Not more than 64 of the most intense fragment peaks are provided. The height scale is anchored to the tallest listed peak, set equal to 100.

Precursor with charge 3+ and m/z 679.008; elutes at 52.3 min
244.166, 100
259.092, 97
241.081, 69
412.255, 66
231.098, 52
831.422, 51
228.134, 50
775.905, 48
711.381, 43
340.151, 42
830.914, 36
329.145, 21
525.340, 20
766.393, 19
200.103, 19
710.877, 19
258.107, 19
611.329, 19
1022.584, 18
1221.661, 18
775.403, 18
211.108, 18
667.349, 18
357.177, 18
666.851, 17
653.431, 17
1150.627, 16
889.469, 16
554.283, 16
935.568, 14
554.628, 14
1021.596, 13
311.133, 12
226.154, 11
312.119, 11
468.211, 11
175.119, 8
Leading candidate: EEVQEAQAESSGHKLPAPK - very strong
Bonds covered: 10 of 18
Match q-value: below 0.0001
Protein: ATP-dependent Clp protease ATP-binding subunit ClpX (clpX, Q9I2U0)
Position in protein: 51-69
Organism: Pseudomonas aeruginosa
Neutral mass: 2034.002 Da
Order not fixed by the main ion series: V3-Q4, A6-Q7, S10-H13, P16-A17, P18-K19
Labelled peaks:
- y2, 244.166
- y4, 412.255
- y5, 525.340
- y6, 653.431
- y10, 1021.596
- y11, 1150.627
- y12, 1221.661
- y12^2, 611.329
- y14^2, 710.877
- y15^2, 775.403
- b2, 259.092
- y2-H2O, 226.154
- y13-NH3^2, 666.851
- y15-H2O^2, 766.393
- y16-NH3^2, 830.914
- b2-H2O, 241.081
- b3-H2O, 340.151
- b4-H2O, 468.211
- a2, 231.098
- internal-AQ, 200.103
- internal-VQ, 228.134
- internal-QE, 258.107
- internal-QEA-H2O, 311.133
- internal-QEA, 329.145
- internal-EVQ, 357.177
- y13-NH3^2 13C, 667.349
- y16-NH3^2 13C, 831.422

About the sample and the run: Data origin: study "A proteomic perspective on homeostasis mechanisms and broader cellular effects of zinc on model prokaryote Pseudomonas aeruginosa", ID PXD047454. The sample was obtained from Pseudomonas aeruginosa PAO1. Sample details: material: cells; medium: M9 minimal medium; time: 16 h (mid-log phase). The digest was prepared with trypsin. The measurements were made on Q Exactive.